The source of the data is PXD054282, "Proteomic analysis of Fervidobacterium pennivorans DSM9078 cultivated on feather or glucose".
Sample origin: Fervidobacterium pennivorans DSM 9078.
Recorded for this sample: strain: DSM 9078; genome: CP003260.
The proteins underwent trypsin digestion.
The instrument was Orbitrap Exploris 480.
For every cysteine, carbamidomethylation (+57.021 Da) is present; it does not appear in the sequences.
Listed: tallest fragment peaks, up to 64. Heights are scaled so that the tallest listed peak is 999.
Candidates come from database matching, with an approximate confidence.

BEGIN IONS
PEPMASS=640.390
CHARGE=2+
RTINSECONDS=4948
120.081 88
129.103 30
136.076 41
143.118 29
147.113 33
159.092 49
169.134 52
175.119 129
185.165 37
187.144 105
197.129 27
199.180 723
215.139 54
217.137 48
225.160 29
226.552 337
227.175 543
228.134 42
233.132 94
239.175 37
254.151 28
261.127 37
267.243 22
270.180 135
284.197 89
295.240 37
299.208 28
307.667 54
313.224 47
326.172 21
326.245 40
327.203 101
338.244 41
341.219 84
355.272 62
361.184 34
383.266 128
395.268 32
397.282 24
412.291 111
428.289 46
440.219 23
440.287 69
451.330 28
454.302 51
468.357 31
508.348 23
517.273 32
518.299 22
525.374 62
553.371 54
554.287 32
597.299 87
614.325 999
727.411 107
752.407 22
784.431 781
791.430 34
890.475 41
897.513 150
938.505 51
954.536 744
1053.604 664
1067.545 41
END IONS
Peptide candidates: {"LIVGLGIPGVGER": "secure, 99%"}
Modifications: none | Elemental formula: C58H102N16O16 | Calculated mass: 1278.7660 Da | Intensity explained: 75% | Cleavages seen: 9 of 12 | Observed mass: 1278.765 Da
Peak identities:
| m/z | ion |
|---|---|
| 175.119 | y1 +R |
| 361.184 | y3 +GE |
| 517.273 | y5 +GV |
| 614.325 | y6 +P |
| 307.667 | y6 2+ |
| 727.411 | y7 +I |
| 784.431 | y8 +G |
| 897.513 | y9 +L |
| 954.536 | y10 +G |
| 1053.604 | y11 +V |
| 227.175 | b2 +LI |
| 326.245 | b3 +V |
| 383.266 | b4 +G |
| 553.371 | b6 +LG |
| 597.299 | y6-NH3 |
| 518.299 | y11-H2O 2+ |
| 199.180 | a2 |
| 355.272 | a4 |
| 525.374 | a6 |
| 228.134 | int(GLG) |
| 254.151 | int(PGV) |
| 270.180 | int(IVG) |
| 284.197 | int(LGI) |
| 327.203 | int(VGLG) |
| 341.219 | int(GLGI) |